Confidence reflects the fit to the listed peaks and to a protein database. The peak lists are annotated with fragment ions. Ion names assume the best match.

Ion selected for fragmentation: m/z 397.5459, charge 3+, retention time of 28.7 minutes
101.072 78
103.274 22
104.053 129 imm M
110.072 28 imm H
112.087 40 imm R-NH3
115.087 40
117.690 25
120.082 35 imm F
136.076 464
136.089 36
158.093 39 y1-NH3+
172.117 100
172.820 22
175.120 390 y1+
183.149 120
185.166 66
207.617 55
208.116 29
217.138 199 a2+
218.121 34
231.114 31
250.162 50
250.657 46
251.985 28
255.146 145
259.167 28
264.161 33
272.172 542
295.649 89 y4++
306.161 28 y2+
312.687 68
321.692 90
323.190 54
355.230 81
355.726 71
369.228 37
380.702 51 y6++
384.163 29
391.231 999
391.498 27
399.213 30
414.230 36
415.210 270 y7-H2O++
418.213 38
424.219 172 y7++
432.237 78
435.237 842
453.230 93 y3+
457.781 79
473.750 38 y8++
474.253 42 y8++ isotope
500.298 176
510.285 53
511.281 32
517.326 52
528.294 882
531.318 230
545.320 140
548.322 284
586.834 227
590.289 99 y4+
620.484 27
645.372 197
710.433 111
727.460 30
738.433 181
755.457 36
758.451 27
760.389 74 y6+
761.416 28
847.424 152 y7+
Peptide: MIVSGLHFMR
Posterior probability: 0.99
Modifications: none
Formula: C53H87N15O12S2
Theoretical neutral mass: 1189.6100 Da
Explained intensity: 21%
Bond coverage: 7 of 9
Protein match: Valine--tRNA ligase (valS, A0A1M6FKP0)
Precursor neutral mass: 1189.616 Da
Residues whose order the peaks leave open: M1-I2, G5-L6

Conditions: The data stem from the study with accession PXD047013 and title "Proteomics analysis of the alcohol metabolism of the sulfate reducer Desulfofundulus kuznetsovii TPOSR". Taxon: Desulfofundulus sp. TPOSR. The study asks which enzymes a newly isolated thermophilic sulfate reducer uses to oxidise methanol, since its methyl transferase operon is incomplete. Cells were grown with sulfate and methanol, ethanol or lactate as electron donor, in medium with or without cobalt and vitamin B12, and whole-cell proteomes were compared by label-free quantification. Experimental condition: strain: TPOSR (DSM 110707); genome: GCF_011393055.1; material: cells; treatment: lactate (20 mM) as electron donor; time: mid-exponential phase. The proteins underwent trypsin digestion. The spectra come from Orbitrap Exploris 480, and fragmentation was by HCD.